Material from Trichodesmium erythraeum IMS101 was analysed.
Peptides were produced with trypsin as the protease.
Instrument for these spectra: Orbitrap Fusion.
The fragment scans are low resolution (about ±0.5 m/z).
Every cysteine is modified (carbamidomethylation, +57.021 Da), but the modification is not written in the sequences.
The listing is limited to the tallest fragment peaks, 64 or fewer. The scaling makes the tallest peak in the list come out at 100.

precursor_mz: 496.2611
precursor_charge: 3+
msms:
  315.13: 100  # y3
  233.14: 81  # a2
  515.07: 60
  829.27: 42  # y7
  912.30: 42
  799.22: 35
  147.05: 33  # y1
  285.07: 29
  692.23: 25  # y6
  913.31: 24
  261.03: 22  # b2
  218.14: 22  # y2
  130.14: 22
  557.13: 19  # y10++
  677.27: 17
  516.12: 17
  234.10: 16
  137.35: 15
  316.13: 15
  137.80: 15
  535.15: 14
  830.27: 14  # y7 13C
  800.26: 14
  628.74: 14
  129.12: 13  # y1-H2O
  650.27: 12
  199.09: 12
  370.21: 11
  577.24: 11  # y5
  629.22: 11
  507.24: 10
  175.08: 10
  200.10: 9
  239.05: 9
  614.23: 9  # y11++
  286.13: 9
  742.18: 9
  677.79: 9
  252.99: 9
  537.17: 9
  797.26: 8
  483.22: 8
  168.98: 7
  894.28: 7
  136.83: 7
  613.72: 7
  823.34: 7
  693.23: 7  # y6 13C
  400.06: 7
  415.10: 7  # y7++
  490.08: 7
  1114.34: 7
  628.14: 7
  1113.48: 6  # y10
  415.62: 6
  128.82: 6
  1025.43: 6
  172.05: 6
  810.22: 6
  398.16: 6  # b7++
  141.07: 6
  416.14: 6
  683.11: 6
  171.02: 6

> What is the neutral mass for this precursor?
By the relation M = (m/z − 1.00728) × 3, M is 1485.761 Da.

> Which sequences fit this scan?
FLLGNIHDFDPAK
Match probability: 0.99

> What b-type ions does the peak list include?
b2 and b7.